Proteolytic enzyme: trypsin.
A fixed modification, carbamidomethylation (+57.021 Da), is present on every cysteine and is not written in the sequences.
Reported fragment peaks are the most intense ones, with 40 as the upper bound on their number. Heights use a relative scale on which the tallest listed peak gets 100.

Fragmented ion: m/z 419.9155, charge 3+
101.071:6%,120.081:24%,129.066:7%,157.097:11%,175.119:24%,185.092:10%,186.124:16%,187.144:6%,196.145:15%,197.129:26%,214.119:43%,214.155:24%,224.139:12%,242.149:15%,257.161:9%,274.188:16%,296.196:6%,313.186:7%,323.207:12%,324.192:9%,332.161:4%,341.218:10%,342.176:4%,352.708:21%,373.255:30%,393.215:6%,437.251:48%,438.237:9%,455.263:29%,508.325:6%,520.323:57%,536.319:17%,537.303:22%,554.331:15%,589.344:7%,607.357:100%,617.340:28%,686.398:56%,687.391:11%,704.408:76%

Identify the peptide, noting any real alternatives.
{"QIVNVPSFVVR": "secure"}

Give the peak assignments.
[(607.357, "y5"), (704.408, "y6"), (520.323, "y4"), (686.398, "y6-H2O"), (437.251, "b4-H2O"), (214.119, "int VN"), (373.255, "y3"), (455.263, "b4"), (197.129, "int VP"), (175.119, "y1"), (120.081, "imm F"), (214.155, "a2"), (537.303, "b5-NH3"), (352.708, "y6 2+"), (536.319, "b5-H2O"), (186.124, "int VN-CO"), (274.188, "y2"), (242.149, "b2"), (554.331, "b5"), (224.139, "b2-H2O"), (323.207, "b3-H2O"), (157.097, "int PS-CO"), (185.092, "int PS"), (341.218, "b3"), (438.237, "b4-NH3"), (257.161, "y2-NH3"), (324.192, "b3-NH3"), (589.344, "y5-H2O"), (313.186, "int VNV"), (101.071, "a1"), (332.161, "int PSF")]

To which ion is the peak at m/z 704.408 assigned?
You are looking at y6 at m/z 704.408, which corresponds to the last 6 residues (PSFVVR), charge 1+.

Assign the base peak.
m/z 607.357 is y5: the last 5 residues (SFVVR), charge 1+.

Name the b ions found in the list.
b2, b3, b4 and b5.

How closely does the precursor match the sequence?
Referenced to the computed m/z of 419.9153, the error is +0.4 ppm.